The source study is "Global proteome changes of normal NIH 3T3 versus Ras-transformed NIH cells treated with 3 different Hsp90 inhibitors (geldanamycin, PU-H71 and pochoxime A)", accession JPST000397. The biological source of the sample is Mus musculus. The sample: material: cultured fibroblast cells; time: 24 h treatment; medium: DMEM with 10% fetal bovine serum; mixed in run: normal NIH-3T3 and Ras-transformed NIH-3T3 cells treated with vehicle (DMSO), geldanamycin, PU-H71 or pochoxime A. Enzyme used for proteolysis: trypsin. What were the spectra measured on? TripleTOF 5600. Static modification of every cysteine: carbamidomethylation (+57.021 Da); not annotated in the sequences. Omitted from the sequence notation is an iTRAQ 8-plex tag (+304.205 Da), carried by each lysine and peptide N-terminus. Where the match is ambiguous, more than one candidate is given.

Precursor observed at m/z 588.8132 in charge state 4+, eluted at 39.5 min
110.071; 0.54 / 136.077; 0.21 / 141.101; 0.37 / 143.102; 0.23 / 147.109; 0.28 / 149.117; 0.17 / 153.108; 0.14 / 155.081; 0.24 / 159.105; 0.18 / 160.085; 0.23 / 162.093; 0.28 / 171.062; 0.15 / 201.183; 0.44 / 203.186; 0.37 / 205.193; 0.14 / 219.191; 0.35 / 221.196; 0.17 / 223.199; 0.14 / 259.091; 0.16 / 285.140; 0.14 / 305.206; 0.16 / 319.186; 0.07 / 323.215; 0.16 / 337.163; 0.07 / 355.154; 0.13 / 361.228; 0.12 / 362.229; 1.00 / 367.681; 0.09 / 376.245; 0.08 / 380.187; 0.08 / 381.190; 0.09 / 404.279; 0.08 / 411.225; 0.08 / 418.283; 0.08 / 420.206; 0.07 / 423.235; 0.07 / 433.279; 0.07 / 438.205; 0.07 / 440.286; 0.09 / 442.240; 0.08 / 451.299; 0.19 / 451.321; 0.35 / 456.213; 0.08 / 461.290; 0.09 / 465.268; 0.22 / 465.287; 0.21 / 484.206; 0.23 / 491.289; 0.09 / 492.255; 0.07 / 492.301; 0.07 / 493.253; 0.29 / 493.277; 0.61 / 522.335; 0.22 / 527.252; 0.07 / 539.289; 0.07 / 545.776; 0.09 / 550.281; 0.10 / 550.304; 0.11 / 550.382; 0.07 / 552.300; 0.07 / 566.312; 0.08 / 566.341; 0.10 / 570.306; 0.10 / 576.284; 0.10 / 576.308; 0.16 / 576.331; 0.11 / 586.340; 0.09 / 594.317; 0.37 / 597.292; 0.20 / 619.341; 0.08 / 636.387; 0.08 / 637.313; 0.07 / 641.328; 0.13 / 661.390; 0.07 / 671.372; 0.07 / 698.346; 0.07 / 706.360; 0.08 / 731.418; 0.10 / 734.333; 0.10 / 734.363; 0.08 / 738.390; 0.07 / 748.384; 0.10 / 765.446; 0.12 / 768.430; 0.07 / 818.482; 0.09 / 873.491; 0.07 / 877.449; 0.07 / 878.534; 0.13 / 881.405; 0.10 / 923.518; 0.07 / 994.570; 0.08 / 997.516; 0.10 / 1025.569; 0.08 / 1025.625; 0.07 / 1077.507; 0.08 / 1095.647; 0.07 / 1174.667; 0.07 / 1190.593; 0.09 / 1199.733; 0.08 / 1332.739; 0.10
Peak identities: {"immonium H": 110.071, "b1": 362.229, "EIH internal": 380.187, "y1": 451.321, "a2": 465.287, "b2": 493.277, "a3": 566.312, "b3-18": 576.308, "b3": 594.317, "y3": 636.387, "b5": 748.384, "y4": 765.446, "b6": 877.449, "y5": 878.534, "y6": 1025.569, "b8": 1077.507, "b9": 1190.593}
Interpretation: GMTPGEAEIHFLENAK, probability 99%
Chemical formula: C90[13C]14H166N26[15N]2O31S | Intensity explained: 28% | Cleavages seen: 12 of 15 | From protein: Band 4.1-like protein 1 (Epb41l1, Q9Z2H5) | Position in protein: 263-278 | Organism: Mus musculus | Measured neutral mass: 2351.224 Da | Residues whose order the peaks leave open: P4-G5, A7-E8, N14-A15